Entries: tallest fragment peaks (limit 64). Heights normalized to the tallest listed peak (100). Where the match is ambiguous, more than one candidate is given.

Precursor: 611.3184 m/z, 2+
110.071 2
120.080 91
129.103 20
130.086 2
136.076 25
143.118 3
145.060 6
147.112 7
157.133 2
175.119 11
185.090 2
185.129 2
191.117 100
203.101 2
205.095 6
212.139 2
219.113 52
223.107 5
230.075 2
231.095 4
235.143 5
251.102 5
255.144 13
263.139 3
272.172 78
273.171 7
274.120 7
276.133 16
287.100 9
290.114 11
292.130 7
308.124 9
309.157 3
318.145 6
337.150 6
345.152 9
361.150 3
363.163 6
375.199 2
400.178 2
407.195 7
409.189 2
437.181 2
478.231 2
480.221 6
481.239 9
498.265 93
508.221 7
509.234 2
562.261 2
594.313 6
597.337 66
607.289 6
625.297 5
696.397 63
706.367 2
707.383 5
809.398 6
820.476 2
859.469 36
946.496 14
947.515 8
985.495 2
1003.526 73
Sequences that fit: {"AFGSYVVPEPR": "99%"}
Molecular formula: C57H84N14O16
Cleavages seen: 8 of 10
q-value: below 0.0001
Order taken from the database: A1-F2, P8-E9
Annotated peaks:
ion	m/z
a2	191.117
y4	498.265
imm F	120.080
y2	272.172
y9	1003.526
y5	597.337
y6	696.397
b2	219.113
y7	859.469
imm Y	136.076
b3	276.133
y8	946.496
y2-NH3	255.144
int GSY-H2O	290.114
y1	175.119
b4-H2O	345.152
y4-NH3	481.239
int GSY	308.124
int GSYV	407.195
int FGS-H2O	274.120
int FGS	292.130
b5-H2O	508.221
int GS	145.060
int FG	205.095
b4	363.163
b6-H2O	607.289
int SY	251.102
int SY-CO	223.107
int YV-CO	235.143
b6	625.297
int YV	263.139
y9-H2O	985.495
b7-H2O	706.367

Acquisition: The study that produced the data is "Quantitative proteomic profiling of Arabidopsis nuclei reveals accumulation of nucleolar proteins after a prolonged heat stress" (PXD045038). In terms of species, the sample is from Arabidopsis thaliana. Experimental condition: strain: Col-0; material: seedling nuclei; time: 15-day-old seedlings; medium: MS medium with 1% sucrose; extract: nuclear protein extract. Enzyme: trypsin. The data come from Q Exactive Plus.